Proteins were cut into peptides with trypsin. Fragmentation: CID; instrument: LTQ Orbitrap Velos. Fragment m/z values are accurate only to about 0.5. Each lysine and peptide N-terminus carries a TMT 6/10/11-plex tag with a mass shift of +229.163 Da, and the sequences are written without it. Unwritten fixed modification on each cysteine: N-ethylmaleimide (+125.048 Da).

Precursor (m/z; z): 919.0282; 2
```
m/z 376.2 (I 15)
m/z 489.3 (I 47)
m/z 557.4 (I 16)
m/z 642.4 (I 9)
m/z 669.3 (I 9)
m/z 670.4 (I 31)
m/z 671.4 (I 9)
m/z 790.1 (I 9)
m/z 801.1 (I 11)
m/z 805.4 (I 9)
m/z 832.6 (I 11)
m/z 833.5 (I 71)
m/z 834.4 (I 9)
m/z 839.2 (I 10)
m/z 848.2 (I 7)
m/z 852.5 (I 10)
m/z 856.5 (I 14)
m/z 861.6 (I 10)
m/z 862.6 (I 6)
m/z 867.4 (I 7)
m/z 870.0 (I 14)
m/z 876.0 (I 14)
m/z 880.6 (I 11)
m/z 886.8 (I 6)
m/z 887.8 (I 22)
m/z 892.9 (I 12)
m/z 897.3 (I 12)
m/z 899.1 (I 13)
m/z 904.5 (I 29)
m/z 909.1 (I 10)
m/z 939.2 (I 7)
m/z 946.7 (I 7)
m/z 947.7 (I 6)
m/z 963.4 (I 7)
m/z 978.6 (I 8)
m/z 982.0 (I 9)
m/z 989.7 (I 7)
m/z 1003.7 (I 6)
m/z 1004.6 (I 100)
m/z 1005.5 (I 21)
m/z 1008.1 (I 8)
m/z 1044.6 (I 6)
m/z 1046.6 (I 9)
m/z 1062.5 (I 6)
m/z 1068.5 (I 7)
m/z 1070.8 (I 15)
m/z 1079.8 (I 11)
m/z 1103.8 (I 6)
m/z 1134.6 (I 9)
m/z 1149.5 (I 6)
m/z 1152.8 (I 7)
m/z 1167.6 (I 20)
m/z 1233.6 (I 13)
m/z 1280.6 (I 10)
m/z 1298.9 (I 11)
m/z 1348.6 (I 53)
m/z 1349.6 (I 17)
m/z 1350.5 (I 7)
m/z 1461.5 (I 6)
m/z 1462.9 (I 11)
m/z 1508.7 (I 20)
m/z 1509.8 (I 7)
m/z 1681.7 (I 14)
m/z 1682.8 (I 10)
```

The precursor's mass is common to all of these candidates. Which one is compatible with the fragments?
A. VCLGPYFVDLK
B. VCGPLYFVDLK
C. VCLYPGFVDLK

The peptide is VCLYPGFVDLK (C). Counting the matched b and y ions gives 11 for A, 9 for B and 13 for C.

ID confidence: 0.99
Peaks accounted for:
mz,ion
1004.6,y7+
833.5,b4+
1348.6,b9+
489.3,y2+
670.4,b3+
1005.5,y7+ 13C
1167.6,y8+
1508.7,y10+
1349.6,b9+ 13C
557.4,b2+
376.2,y1+
1233.6,b8+
1280.6,y9+
834.4,b4+ 13C
805.4,a4+
642.4,a3+
1134.6,b7+
671.4,b3+ 13C
1509.8,y10+ 13C
1149.5,y8-H2O+